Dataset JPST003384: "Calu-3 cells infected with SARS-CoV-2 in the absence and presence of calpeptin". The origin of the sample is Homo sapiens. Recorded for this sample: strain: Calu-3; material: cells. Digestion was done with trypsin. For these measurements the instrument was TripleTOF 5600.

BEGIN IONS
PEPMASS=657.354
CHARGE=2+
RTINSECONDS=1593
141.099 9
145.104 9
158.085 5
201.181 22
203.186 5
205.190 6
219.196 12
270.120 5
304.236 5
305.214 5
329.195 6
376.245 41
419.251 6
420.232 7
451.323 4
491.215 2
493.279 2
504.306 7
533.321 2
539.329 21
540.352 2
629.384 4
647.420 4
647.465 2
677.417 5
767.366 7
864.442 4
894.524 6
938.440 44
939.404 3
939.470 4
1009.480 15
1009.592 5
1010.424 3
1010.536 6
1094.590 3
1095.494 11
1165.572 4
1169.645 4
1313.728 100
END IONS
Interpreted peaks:
ion	m/z
y7+	938.440
b1+	376.245
b2+	504.306
b6+	1010.536
tag ion	305.214
Suggested sequence: (itraq8)-AQTYELER
Probability correct: 85%
Next best: something else (confidence 15%)
PTMs: an iTRAQ 8-plex tag on the N-terminus
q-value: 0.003
Source protein: Homeobox protein Nkx-2.2 (NKX2-2, O95096)
Protein positions: 138-145
Neutral mass: 1312.693 Da